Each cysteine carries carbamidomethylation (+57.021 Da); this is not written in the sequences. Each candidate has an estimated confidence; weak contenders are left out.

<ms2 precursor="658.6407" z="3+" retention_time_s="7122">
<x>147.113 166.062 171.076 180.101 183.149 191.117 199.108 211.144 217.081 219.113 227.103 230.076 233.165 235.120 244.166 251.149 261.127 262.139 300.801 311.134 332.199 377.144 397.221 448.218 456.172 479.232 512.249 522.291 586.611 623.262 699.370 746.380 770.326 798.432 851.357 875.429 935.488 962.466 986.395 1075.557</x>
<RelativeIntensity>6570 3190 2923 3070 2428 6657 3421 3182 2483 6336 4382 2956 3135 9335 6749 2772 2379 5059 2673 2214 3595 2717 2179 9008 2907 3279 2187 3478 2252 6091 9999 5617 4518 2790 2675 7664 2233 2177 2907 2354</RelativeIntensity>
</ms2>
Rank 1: TDPHLCDFLESHFLDK
Estimated confidence: fairly confident
Modified residues: only the fixed ones
Chemical formula: C88H128N22O28S
Theoretical neutral mass: 1972.8989 Da
Mass error: +0.7 ppm
Bond coverage: 7 of 15
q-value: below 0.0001
Neutral mass: 1972.900 Da
Order not fixed by the main ion series: T1-D2, P3-F8, S11-H12, F13-L14
What each peak is: y1 147.113, b2 217.081, y2 262.139, y4 522.291, y14 3+ 586.611, internal PHLCD 623.262, y6 746.380, internal PHLCDF 770.326, y7 875.429, b8 986.395

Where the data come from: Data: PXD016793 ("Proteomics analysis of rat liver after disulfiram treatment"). The specimen is from Rattus norvegicus. Conditions of this sample: strain: Sprague-Dawley; material: liver; treatment: disulfiram; dose: 100 mg/kg body weight; medium: standard diet; time: 12 weeks. The enzyme used for digestion was trypsin. How were the spectra acquired? On Q Exactive, using HCD.